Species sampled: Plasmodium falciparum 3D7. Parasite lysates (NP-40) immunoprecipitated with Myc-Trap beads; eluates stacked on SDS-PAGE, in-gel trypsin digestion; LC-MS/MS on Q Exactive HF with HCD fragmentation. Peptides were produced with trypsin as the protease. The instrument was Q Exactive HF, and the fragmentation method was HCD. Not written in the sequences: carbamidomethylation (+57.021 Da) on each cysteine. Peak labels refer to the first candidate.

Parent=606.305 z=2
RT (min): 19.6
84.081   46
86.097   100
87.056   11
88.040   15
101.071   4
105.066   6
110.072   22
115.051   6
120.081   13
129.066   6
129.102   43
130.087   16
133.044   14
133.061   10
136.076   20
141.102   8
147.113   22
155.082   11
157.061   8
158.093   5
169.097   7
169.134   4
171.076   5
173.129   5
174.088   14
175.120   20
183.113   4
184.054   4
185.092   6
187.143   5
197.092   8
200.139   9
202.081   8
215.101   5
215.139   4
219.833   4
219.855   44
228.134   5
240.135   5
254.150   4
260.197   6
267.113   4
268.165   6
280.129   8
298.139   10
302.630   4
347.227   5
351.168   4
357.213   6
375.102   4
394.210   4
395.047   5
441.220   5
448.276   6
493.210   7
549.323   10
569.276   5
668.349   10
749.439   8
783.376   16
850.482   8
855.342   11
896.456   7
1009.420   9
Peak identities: 147.11 y1 +K | 260.20 y2 +L | 347.23 y3 +S | 448.28 y4 +T | 549.32 y5 +T | 749.44 y7 +SL | 850.48 y8 +T | 202.08 b2 +NS | 129.10 y1-H2O | 130.09 y1-NH3 | 87.06 a1 | 174.09 a2 | 84.08 Imm-K-NH3 | 86.10 Imm-L/I | 133.04 Imm-C(cam)
Top hit: NSCTSLTTSLK
Assignment confidence: probable
Modified residues: only the fixed ones
Formula: C48H86N14O20S
Monoisotopic mass: 1210.5864 Da
Source protein: VPS13 domain-containing protein, putative (PF3D7_1346400, C0H5H6)
Residues: 4073-4083
Protein's organism: Plasmodium falciparum
Precursor neutral mass: 1210.595 Da
Order taken from the database: N1-S2, S5-L6